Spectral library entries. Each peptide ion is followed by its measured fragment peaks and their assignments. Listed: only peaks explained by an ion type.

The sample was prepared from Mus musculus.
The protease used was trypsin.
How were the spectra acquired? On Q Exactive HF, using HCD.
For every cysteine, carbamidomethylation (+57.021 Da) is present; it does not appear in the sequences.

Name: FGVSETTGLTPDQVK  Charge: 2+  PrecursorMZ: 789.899
[
Mz: 120.080 | i: 0.326 | ion: immonium F
Mz: 129.102 | i: 0.140 | ion: y1-H2O
Mz: 130.086 | i: 0.083 | ion: y1-NH3
Mz: 147.112 | i: 0.156 | ion: y1
Mz: 159.076 | i: 0.081 | ion: int(TG)
Mz: 187.107 | i: 0.076 | ion: int(VS)
Mz: 205.096 | i: 0.548 | ion: b2
Mz: 215.138 | i: 0.071 | ion: int(LT)
Mz: 217.081 | i: 0.140 | ion: int(SE)
Mz: 246.180 | i: 0.068 | ion: y2
Mz: 300.117 | i: 0.068 | ion: int(SET-H2O)
Mz: 304.164 | i: 0.138 | ion: b3
Mz: 318.128 | i: 0.082 | ion: int(SET)
Mz: 341.143 | i: 0.186 | ion: int(PDQ)
Mz: 373.186 | i: 0.104 | ion: b4-H2O
Mz: 374.237 | i: 0.108 | ion: y3
Mz: 391.195 | i: 0.066 | ion: b4
Mz: 440.212 | i: 0.135 | ion: int(PDQV)
Mz: 586.317 | i: 1.000 | ion: y5
Mz: 687.365 | i: 0.430 | ion: y6
Mz: 800.448 | i: 0.120 | ion: y7
Mz: 857.470 | i: 0.520 | ion: y8
Mz: 958.517 | i: 0.443 | ion: y9
Mz: 1059.564 | i: 0.437 | ion: y10
Mz: 1188.605 | i: 0.190 | ion: y11
Mz: 1275.637 | i: 0.363 | ion: y12
]
Chance of being right: 0.99

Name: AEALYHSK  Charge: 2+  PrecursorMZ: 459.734
[
Mz: 129.102 | i: 1.000 | ion: y1-H2O
Mz: 130.086 | i: 0.281 | ion: y1-NH3
Mz: 136.075 | i: 0.109 | ion: immonium Y
Mz: 147.112 | i: 0.416 | ion: y1
Mz: 173.091 | i: 0.647 | ion: a2
Mz: 201.086 | i: 0.496 | ion: b2
Mz: 234.144 | i: 0.103 | ion: y2
Mz: 272.122 | i: 0.126 | ion: b3
Mz: 314.169 | i: 0.069 | ion: int(EAL)
Mz: 353.191 | i: 0.065 | ion: y3-H2O
Mz: 371.202 | i: 0.208 | ion: y3
Mz: 415.212 | i: 0.101 | ion: y7-H2O^2
Mz: 485.249 | i: 0.077 | ion: int(ALYH)
Mz: 534.264 | i: 0.205 | ion: y4
Mz: 647.348 | i: 0.129 | ion: y5
Mz: 718.385 | i: 0.356 | ion: y6
]
Chance of being right: 0.99

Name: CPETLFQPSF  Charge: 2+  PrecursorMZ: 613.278
[
Mz: 120.080 | i: 1.000 | ion: immonium F
Mz: 133.043 | i: 0.066 | ion: a1
Mz: 166.085 | i: 0.278 | ion: y1
Mz: 253.117 | i: 0.427 | ion: y2
Mz: 258.089 | i: 0.097 | ion: b2
Mz: 310.138 | i: 0.149 | ion: int(PET-H2O)
Mz: 328.149 | i: 0.139 | ion: int(PET)
Mz: 332.158 | i: 0.094 | ion: y3-H2O
Mz: 350.169 | i: 0.779 | ion: y3
Mz: 387.131 | i: 0.169 | ion: b3
Mz: 441.233 | i: 0.076 | ion: int(PETL)
Mz: 470.168 | i: 0.158 | ion: b4-H2O
Mz: 488.178 | i: 0.143 | ion: b4
Mz: 573.268 | i: 0.076 | ion: a5
Mz: 583.252 | i: 0.163 | ion: b5-H2O
Mz: 601.263 | i: 0.262 | ion: b5
Mz: 748.329 | i: 0.092 | ion: b6
]
Chance of being right: 0.99